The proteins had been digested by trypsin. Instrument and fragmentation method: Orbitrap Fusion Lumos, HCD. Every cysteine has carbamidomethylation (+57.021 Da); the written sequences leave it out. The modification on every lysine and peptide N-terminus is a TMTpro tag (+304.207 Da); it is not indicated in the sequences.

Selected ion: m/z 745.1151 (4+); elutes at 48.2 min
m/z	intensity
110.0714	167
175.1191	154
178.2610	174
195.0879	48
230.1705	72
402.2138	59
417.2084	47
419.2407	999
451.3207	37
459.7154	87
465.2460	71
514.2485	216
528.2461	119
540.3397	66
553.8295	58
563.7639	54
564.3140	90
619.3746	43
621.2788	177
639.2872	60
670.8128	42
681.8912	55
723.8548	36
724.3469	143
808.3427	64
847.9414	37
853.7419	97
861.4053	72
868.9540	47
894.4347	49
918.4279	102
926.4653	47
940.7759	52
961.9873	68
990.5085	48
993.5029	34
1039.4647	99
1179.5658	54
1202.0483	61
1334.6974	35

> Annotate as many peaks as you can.
175.1191 y1
419.2407 y3
681.8912 y9 2+
868.9540 y12 2+
926.4653 y13 2+
961.9873 y14 2+
465.2460 b1
564.3140 b2
724.3469 b3
861.4053 b4
918.4279 b5
459.7154 b5 2+
528.2461 b6 2+
563.7639 b7 2+
621.2788 b8 2+
670.8128 b9 2+
808.3427 b11 2+
853.7419 b17 3+
402.2138 y3-NH3
195.0879 int(HG)
619.3746 int(DAK)
110.0714 imm H

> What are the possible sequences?
CVCHGHADVCDAKDPLDPFR - 99%

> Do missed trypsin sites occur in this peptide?
1, located after K13.

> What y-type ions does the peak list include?
y1, y3, y9, y12, y13 and y14.